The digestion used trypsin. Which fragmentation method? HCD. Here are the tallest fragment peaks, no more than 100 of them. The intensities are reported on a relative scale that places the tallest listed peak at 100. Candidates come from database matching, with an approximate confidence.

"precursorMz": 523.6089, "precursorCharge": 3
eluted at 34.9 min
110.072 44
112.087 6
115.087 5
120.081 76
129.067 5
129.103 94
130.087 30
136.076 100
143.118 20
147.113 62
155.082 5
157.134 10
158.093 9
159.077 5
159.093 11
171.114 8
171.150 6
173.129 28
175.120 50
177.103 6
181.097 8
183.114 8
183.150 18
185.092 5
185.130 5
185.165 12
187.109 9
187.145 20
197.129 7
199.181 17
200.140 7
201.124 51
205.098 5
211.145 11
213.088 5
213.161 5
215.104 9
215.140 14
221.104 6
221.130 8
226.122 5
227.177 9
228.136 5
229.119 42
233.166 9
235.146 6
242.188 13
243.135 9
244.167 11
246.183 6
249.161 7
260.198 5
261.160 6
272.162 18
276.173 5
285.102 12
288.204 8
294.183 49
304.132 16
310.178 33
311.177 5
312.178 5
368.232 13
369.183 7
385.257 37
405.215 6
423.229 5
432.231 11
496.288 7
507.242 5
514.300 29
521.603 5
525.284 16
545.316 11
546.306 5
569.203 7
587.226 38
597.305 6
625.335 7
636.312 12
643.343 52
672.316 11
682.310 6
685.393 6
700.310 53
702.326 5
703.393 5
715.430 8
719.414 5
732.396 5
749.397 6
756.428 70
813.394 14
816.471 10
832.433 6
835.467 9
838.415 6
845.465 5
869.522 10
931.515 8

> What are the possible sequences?
1) M[+15.9949]HSTNLLLEEPIR (99%)

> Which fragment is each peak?
- 175.120: y1 +R
- 288.204: y2 +I
- 385.257: y3 +P
- 514.300: y4 +E
- 643.343: y5 +E
- 756.428: y6 +L
- 285.102: b2 +M[+15.9949]H
- 587.226: b5 +STN
- 700.310: b6 +L
- 813.394: b7 +L
- 158.093: y1-NH3
- 368.232: y3-NH3
- 496.288: y4-H2O
- 625.335: y5-H2O
- 221.104: b2-CH4SO
- 636.312: b6-CH4SO
- 749.397: b7-CH4SO
- 672.316: a6
- 110.072: Imm-H
- 112.087: Imm-R-NH3

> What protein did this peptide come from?
Pyruvate kinase (CFC21_065086, A0A9R1HU34), residues 1 to 13; it is shared, with other genes numbering 1.

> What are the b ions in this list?
b2, b5, b6 and b7.

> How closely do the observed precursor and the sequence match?
The m/z calculates to 523.6082, so the error is +1.3 ppm.

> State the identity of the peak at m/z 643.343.
Peak at m/z 643.343, assigned y5: the last 5 residues (EEPIR), charge 1+.